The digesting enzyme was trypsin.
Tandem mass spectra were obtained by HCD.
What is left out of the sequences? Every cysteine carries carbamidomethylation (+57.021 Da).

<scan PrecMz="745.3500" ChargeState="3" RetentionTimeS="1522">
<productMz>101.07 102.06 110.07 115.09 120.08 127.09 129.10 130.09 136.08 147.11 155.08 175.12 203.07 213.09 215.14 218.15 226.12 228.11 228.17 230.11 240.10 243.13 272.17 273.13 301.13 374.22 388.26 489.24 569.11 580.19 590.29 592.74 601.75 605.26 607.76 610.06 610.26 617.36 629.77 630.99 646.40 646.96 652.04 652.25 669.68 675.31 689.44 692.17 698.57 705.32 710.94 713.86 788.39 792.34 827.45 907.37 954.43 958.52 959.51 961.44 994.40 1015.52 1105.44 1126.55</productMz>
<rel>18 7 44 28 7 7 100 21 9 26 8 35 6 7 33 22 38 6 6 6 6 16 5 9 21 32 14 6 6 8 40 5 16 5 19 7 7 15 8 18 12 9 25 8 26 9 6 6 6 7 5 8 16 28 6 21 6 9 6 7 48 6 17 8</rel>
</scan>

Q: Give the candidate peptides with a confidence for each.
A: VKGADGM[Oxidation]ILGGPQSDSDTDAQR (prob. 99%)

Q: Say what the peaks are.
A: 175.12 [y1], 374.22 [y3], 489.24 [y4], 590.29 [y5], 705.32 [y6], 792.34 [y7], 907.37 [y8], 994.40 [y9], 610.26 [y11++], 228.17 [b2], 675.31 [b7], 788.39 [b8], 958.52 [b10], 1015.52 [b11], 1105.44 [y10-NH3], 601.75 [y11-NH3++], 629.77 [y12-H2O++], 101.07 [immonium Q]

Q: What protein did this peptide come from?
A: ATPase family gene 2 protein homolog A (AFG2A, Q8NB90), residues 195 to 216.